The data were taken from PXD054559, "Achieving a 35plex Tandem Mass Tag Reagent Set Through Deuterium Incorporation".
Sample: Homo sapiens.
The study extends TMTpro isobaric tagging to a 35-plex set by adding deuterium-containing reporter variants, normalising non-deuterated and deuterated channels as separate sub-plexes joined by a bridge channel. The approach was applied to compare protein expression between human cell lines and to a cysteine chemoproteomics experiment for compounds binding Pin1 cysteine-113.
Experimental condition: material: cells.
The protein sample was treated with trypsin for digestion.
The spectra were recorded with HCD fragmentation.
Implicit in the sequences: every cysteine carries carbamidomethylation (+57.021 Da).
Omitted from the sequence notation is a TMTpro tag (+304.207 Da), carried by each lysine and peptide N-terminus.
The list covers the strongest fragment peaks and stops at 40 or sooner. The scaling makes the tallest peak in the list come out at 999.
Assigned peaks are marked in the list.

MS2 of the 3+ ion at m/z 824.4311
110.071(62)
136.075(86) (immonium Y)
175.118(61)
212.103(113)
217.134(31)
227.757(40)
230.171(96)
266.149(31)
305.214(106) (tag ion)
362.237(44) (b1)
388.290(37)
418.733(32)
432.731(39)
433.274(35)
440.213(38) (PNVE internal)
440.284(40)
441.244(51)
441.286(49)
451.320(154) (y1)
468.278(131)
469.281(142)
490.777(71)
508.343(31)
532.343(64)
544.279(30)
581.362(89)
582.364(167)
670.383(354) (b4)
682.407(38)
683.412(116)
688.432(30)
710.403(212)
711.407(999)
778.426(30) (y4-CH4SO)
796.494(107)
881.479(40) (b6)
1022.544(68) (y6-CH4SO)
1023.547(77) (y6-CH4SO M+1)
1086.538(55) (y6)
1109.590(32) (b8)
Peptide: GPPNPNVEYIPFDEM(ox)K, probability 60%; alternatively GPPNPNVEYIP(ox)FDEMK, probability 30%
These differ only in where the modification sits.
Protein's organism: Homo sapiens | Neutral mass: 2470.271 Da